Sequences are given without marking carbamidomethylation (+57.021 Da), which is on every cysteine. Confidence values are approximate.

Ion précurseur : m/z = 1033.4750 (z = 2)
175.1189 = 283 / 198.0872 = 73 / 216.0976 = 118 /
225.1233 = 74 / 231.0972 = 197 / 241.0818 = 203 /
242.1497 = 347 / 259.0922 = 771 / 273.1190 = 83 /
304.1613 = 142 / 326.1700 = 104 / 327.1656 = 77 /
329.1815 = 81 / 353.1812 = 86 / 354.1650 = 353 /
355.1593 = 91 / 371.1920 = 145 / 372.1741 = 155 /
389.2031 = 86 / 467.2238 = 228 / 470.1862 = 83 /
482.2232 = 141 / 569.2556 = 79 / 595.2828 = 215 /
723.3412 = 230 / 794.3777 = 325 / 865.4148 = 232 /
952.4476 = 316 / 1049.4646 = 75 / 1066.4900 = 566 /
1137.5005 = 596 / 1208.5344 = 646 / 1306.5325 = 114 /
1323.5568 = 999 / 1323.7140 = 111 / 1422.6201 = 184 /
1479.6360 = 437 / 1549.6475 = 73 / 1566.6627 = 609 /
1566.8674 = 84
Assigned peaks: 175.1189 = y1; 304.1613 = y2; 467.2238 = y3; 595.2828 = y4; 723.3412 = y5; 794.3777 = y6; 865.4148 = y7; 952.4476 = y8; 1066.4900 = y9; 259.0922 = b2; 372.1741 = b3; 1049.4646 = y9-NH3; 241.0818 = b2-H2O; 354.1650 = b3-H2O; 482.2232 = b4-H2O; 569.2556 = b5-H2O; 231.0972 = a2; 198.0872 = QS-H2O internal; 216.0976 = QS internal; 242.1497 = LQ internal; 273.1190 = QSG internal; 329.1815 = LQS internal; 353.1812 = ELQ-H2O internal; 371.1920 = ELQ internal
Leading candidate: EELQSGVDAANSAAQQYQ(deam)R
Probability: 0.99
Modified residues: deamidation on Q18
Elemental formula: C84H132N26O35
Precursor error: +0.3 ppm
Share of listed intensity explained: 55%
From protein: Ras GTPase-activating-like protein IQGAP1 (IQGAP1, P46940)
Residues: 369-387
Protein's organism: Homo sapiens

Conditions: Origin (species): Homo sapiens. Sample details: clinical group: histologically normal; time: fetal; material: placenta; extract: basic reversed-phase peptide fractionation; method: basic reversed-phase fractionation, LTQ Orbitrap Elite; fraction: 23. Proteins were subjected to digestion with trypsin. Which fragmentation method? HCD.